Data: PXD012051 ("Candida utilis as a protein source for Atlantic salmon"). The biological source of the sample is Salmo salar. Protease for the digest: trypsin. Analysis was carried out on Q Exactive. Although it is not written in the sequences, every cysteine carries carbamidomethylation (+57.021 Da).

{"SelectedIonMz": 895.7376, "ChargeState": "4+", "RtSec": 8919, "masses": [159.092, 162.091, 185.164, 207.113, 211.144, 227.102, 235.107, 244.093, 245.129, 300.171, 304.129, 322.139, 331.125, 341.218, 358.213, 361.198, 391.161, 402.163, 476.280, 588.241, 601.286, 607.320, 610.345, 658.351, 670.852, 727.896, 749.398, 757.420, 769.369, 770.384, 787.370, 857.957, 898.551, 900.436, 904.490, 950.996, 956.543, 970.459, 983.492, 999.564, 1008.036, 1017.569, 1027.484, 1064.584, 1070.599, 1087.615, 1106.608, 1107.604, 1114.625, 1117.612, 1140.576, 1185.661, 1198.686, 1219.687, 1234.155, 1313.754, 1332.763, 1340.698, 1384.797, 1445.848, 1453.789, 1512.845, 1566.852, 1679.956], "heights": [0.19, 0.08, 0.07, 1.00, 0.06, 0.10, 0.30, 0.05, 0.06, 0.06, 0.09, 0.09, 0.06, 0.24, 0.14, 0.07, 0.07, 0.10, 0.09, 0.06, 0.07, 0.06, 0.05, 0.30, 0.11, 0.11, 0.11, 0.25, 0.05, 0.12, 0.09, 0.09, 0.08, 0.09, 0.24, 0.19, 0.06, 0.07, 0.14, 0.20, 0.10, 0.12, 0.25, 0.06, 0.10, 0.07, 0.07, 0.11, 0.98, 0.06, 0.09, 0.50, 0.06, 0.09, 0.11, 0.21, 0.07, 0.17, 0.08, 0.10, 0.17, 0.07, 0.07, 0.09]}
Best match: SFSSFSALRPFLIILWSDQAKAPLFVGRVTEP
ID confidence: 0.99
Modified residues: none
Molecular formula: C170H259N41O44
Explained intensity: 69%
Protein match: Plasma protease C1 inhibitor isoform X1 (LOC106609962, A0ABM3F5N5)
Location: 581-612
Ion assignments: 207.113 a2, 1114.625 y10, 1185.661 y11, 235.107 b2, 658.351 y6, 757.420 y7, 904.490 y8, 1313.754 y12, 999.564 y9-H2O, 950.996 y17^2, 159.092 immonium W, 1340.698 b12, 1453.789 b13, 358.213 int(PFL), 983.492 b9, 1017.569 y9, 670.852 b12^2, 227.102 y2-H2O, 402.163 int(SDQA), 304.129 b3-H2O, 322.139 b3, 1679.956 b15, 857.957 y16^2, 1384.797 y13, 391.161 b4-H2O, 1566.852 b14, 1512.845 y14, 331.125 int(SDQ), 300.171 int(LW), 245.129 int(PF), 211.144 int(PL), 244.093 int(DQ)